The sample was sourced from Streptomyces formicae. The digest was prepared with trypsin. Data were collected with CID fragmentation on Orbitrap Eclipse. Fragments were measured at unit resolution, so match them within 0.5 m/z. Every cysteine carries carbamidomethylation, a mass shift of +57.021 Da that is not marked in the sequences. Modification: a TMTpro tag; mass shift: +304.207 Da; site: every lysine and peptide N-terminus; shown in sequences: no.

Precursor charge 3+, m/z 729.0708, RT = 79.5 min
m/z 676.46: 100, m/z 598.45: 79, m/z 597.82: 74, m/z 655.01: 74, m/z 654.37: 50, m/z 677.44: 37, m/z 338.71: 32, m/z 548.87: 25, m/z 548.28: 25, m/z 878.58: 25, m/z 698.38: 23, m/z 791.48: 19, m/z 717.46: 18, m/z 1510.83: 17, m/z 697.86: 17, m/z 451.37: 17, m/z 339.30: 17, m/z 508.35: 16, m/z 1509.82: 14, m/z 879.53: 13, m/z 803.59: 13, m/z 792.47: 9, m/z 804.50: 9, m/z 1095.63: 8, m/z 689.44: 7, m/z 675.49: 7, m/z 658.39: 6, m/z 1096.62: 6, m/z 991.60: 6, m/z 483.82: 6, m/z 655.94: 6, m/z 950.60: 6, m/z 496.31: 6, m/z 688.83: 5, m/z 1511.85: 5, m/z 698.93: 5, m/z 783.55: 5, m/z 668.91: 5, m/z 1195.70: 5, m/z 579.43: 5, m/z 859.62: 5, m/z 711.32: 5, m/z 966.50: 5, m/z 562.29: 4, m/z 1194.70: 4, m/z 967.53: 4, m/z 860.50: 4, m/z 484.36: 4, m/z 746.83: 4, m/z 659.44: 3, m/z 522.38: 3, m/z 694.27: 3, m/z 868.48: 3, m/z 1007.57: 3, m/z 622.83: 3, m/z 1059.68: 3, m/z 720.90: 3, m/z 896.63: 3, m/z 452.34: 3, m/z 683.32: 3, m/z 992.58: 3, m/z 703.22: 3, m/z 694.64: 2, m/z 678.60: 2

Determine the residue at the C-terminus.
Lysine, i.e. K.

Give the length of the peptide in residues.
14 residues long.

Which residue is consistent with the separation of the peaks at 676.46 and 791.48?
A gap of 115.02 fits aspartate (D), residue mass 115.03.

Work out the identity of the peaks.
y_1 451.37, y_2 579.43, y_3 676.46, y_3^2 338.71, y_4 791.48, y_5 878.58, y_6 991.60, y_6^2 496.31, b_5 803.59, b_6 966.50, b_7 1095.63, b_7^2 548.28, b_8 1194.70, b_8^2 597.82, b_9^2 654.37, b_10^2 697.86, b_11 1509.82, y_3-H2O 658.39, y_1+i 452.34, y_3+i 677.44, y_4+i 792.47, y_5+i 879.53, y_6+i 992.58, b_7+i 1096.62

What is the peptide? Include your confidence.
EINAAYEVLSDPQK (prob. 0.99)

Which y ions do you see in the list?
y1, y2, y3, y4, y5 and y6.

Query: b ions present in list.
b5, b6, b7, b8, b9, b10 and b11.